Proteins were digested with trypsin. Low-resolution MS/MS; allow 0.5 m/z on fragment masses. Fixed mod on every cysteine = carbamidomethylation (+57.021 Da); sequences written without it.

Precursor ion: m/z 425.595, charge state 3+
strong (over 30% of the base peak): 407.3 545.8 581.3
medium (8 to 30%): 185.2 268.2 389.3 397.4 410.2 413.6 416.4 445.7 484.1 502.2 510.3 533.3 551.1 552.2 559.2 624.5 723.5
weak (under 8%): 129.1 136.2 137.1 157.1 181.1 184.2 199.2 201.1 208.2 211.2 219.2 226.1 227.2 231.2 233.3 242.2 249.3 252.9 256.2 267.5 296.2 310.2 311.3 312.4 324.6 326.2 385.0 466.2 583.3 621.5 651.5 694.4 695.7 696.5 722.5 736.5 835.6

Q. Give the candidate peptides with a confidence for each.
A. AIIVDR[Label:13C(6)15N(4)]VLEAR[Label:13C(6)15N(4)]
Probability correct: 0.90
Also possible: none found

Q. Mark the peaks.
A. 545.8 y9(2+) or b10(2+); 389.3 b7(2+); 445.7 b8(2+); 397.4 b4; 510.3 b9(2+); 185.2 y1 or b2; 256.2 y2; 157.1 a2

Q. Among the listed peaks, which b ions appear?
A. b4, b7, b8 and b9.

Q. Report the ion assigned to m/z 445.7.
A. For m/z 445.7, the assignment is b8(2+): the first 8 residues (AIIVDRVL), charge 2+.

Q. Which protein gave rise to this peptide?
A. Uncharacterized protein (QU38_02440, A0AA40JQ10), residues 1 to 11.